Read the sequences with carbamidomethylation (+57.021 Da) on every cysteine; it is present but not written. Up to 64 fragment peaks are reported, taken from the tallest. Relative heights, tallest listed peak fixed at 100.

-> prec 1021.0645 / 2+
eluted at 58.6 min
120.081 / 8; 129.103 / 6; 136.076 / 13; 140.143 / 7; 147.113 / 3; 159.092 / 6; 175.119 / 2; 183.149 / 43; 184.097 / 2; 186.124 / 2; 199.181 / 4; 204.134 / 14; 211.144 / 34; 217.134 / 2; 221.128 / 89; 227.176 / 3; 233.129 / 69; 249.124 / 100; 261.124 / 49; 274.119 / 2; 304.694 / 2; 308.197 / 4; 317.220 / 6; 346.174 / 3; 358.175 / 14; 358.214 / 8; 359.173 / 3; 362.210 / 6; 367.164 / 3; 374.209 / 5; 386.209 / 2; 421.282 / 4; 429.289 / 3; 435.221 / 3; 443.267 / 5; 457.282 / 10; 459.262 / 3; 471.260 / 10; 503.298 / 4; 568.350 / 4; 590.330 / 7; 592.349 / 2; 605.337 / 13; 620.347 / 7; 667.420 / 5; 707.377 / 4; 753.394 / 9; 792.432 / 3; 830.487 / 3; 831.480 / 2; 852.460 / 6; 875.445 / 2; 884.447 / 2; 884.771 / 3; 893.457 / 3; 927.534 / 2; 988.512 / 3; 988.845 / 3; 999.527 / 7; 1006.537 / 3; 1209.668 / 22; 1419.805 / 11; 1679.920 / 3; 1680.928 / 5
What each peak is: 147.113 y1+ +K; 204.134 y2+ +G; 317.220 y3+ +I; 503.298 y4+ +W; 590.330 y5+ +S; 753.394 y6+ +Y; 852.460 y7+ +V; 999.527 y8+ +F; 1209.668 y10+ +PL; 605.337 y10++; 1419.805 y12+ +PL; 1679.920 y14+ +PY; 249.124 b2+ +TF; 362.210 b3+ +I; 459.262 b4+ +P; 129.103 y1-H2O+; 186.124 y2-H2O+; 221.128 a2+; 183.149 int. IP-CO; 211.144 int. IP; 233.129 int. PY-CO; 261.124 int. PY; 274.119 int. SW; 308.197 int. PLP; 358.175 int. PYP; 358.214 int. FIP; 374.209 int. IPY; 421.282 int. PLPL; 457.282 int. PLFV; 471.260 int. IPYP; 568.350 int. PLPLF; 620.347 int. PLFVY; 667.420 int. PLPLFV; 707.377 int. PLFVYS; 120.081 imm. F; 136.076 imm. Y; 159.092 imm. W; 1680.928 y14+ 13C
Top hit: TFIPYPLPLFVYSWIGK
How sure: 99%
Mods: none; Calculated monoisotopic mass: 2040.1125 Da; Precursor error: +1.0 ppm; Share of listed intensity explained: 89%; Bonds covered: 13 of 16; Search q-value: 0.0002; Protein's organism: Mus musculus; Precursor neutral mass: 2040.114 Da

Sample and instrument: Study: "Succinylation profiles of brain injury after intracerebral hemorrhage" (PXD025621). Sample origin: Mus musculus. The sample was digested using trypsin. For these measurements the instrument was Q Exactive HF and fragmentation was done by HCD.